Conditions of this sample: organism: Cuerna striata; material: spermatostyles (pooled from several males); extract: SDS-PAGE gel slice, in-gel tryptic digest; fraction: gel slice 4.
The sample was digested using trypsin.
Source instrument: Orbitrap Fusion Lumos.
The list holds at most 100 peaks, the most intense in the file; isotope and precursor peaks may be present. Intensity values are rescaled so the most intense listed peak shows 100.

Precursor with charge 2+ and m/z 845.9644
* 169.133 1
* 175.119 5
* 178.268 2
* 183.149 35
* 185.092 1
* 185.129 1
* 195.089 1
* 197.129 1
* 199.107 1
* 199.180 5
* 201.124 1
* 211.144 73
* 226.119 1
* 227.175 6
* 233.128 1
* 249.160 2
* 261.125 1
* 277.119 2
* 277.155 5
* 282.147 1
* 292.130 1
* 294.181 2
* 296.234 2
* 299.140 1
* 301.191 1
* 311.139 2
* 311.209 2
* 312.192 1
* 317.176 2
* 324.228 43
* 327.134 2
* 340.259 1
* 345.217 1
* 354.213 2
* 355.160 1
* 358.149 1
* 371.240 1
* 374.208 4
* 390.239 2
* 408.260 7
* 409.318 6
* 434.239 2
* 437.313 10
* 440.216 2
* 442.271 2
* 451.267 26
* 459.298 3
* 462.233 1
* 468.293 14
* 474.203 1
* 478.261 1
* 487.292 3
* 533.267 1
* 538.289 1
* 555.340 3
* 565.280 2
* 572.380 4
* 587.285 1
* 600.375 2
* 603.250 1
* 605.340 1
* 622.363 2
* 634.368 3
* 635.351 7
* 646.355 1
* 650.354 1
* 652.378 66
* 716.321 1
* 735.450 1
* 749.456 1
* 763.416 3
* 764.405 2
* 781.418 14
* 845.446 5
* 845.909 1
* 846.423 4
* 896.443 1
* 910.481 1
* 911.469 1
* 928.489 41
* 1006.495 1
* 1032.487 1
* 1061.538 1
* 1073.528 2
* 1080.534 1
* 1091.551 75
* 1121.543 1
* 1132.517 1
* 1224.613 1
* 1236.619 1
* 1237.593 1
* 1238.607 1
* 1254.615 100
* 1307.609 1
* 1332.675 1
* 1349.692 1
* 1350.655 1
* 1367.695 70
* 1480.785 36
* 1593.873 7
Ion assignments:
1254.615 y10
1091.551 y9
211.144 b2
1367.695 y11
652.378 y6
324.228 b3
928.489 y8
1480.785 y12
183.149 a2
451.267 y4-NH3
468.293 y4
781.418 y7
437.313 b4
1593.873 y13
635.351 y6-NH3
227.175 int(LI)
409.318 a4
175.119 y1
277.155 int(LY)
199.180 int(LI-CO)
572.380 a5
763.416 y7-H2O
634.368 y6-H2O
600.375 b5
249.160 int(LY-CO)
327.134 int(YY)
296.234 a3
354.213 y3-NH3
294.181 int(PPV)
440.216 int(LYY)
311.139 int(YF)
277.119 int(FE)
390.239 int(ILY)
371.240 y3
1237.593 y10-NH3
299.140 int(YY-CO)
1349.692 y11-H2O
197.129 int(PV)
185.092 int(PS)
474.203 int(YYF)
1238.607 y10-NH3+i
910.481 y8-H2O
587.285 int(LYYF)
340.259 int(LIL)
169.133 int(PV-CO)
282.147 int(PSP)
911.469 y8-NH3
Suggested sequence: PLILYYFEPSPPVR, probability 0.99
Monoisotopic mass: 1689.9130 Da | Share of listed intensity explained: 89% | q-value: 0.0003 | Precursor neutral mass: 1689.914 Da | Specificity: one end was not made by the enzyme | Residues the ladder does not order: P9-S10, P12-V13